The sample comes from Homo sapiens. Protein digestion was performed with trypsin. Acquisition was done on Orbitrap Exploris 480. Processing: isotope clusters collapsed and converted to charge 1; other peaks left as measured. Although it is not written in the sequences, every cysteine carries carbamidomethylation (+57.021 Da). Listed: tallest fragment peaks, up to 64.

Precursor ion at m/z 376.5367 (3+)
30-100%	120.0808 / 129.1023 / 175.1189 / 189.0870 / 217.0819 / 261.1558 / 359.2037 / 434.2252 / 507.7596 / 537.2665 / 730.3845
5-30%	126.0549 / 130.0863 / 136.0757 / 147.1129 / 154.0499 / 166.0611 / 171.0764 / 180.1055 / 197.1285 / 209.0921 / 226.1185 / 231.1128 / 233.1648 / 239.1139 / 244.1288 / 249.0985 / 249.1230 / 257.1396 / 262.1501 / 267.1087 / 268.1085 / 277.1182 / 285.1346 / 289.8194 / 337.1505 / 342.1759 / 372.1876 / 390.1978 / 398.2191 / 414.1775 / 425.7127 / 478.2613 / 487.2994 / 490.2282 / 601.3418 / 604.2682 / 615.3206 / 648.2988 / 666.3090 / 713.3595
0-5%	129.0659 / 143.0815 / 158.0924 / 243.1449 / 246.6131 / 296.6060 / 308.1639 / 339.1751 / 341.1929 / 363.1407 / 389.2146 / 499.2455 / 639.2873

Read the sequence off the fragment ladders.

At charge 3+, a precursor m/z of 376.5367 gives a neutral mass of 1126.588 Da.

Reading from the C-terminal end, the y series starts at water plus a proton (19.018):
y1 175.1189: +156.1011 = R
y2 262.1501: +87.0312 = S
y3 359.2037: +97.0536 = P
y4 487.2994: +128.0957 = K
y5 601.3418: +114.0424 = N
y6 730.3845: +129.0427 = E
From the last y ion to the intact peptide (MH+): 397.21 = a gap, left open

These singly charged ions give only part of the sequence: <gap 397.21>ENKPSR.

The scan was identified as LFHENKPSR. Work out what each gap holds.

LFH accounts for the 397.21 gap (calc. 397.211).
Total: 1126.588 Da calculated, 1126.588 Da from the precursor.

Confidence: 0.99
Annotation:
ion	m/z
imm. F	120.0808
y7^2	434.2252
y3	359.2037
y6	730.3845
y8^2	507.7596
y1	175.1189
a2	233.1648
int(FH)	285.1346
y5	601.3418
y3^2	180.1055
int(HE)	267.1087
y7^3	289.8194
y2	262.1501
int(ENK)	372.1876
y7-NH3^2	425.7127
int(HE-CO)	239.1139
int(FHE)	414.1775
int(HE-H2O)	249.0985
int(FH-CO)	257.1396
b3	398.2191
y3-NH3	342.1759
y4	487.2994
y6-NH3	713.3595
y3-H2O	341.1929
y1-NH3	158.0924
int(NK)	243.1449
y8-NH3^2	499.2455